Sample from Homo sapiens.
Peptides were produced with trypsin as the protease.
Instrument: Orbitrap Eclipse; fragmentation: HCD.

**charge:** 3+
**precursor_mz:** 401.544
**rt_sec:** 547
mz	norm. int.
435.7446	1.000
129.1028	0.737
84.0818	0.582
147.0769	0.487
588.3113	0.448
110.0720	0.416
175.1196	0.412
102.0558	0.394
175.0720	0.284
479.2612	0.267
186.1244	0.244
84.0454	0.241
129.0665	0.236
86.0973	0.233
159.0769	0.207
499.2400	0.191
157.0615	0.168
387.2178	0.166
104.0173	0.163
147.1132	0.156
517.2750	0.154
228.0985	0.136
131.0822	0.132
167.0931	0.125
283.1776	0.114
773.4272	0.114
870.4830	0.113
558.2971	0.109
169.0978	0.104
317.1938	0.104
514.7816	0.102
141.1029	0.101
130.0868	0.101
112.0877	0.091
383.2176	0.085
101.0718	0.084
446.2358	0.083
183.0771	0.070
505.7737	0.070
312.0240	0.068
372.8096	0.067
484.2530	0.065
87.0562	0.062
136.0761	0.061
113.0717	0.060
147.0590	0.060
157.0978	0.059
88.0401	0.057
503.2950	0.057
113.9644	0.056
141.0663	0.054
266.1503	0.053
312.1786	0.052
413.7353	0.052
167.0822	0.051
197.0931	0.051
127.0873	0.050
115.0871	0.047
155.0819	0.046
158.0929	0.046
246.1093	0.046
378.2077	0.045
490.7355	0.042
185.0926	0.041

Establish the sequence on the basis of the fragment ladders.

The 3+ precursor at m/z 401.544 corresponds to a neutral mass of 1201.610 Da.

The y series is read from the C-terminus and starts from water plus a proton (19.018):
y1 175.1196: +156.1018 = R
y3 317.1938: +142.0742 = tentatively A + A
y4 446.2358: +129.0420 = E
y5 517.2750: +71.0392 = A
y6 588.3113: +71.0363 = A
y7 773.4272: +185.1159 = K(+57.02)
y8 870.4830: +97.0558 = P
Last y -> MH+ (whole peptide): 332.13 = unidentified residues

Reading from the N-terminal end, the b series starts at a proton (1.007):
b2 175.0720: +174.0647 = tentatively S + S
b3 246.1093: +71.0373 = A

From b 246.1093, y 870.4830 and the neutral mass: 87.03 = S

Together the steps give [174.0647]ASPK(cam)AAE[142.0742]R, with each open stretch written as its mass.

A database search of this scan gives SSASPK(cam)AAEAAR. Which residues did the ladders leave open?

Gap 174.0647 -> SS (174.064)
Gap 142.0742 -> AA (142.074)
The whole peptide comes to 1201.605 Da, against 1201.610 measured.

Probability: 90%
Fragment assignments:
mz,ion
435.7446,y8(2+)
147.0769,a2
588.3113,y6
175.1196,y1
102.0558,immonium E
175.0720,b2
479.2612,y9(2+)
84.0454,immonium E-18
159.0769,internal-SA
157.0615,b2-18
387.2178,y7(2+)
517.2750,y5
228.0985,b3-18
131.0822,internal-SA-28
283.1776,internal-PK(cam)
773.4272,y7
870.4830,y8
558.2971,y11(2+)
317.1938,y3
514.7816,y10(2+)
112.0877,immonium R-17
446.2358,y4
505.7737,y10-18(2+)
157.0978,internal-SP-28
141.0663,internal-SA-18
167.0822,internal-SP-18
158.0929,y1-17
246.1093,b3
185.0926,internal-SP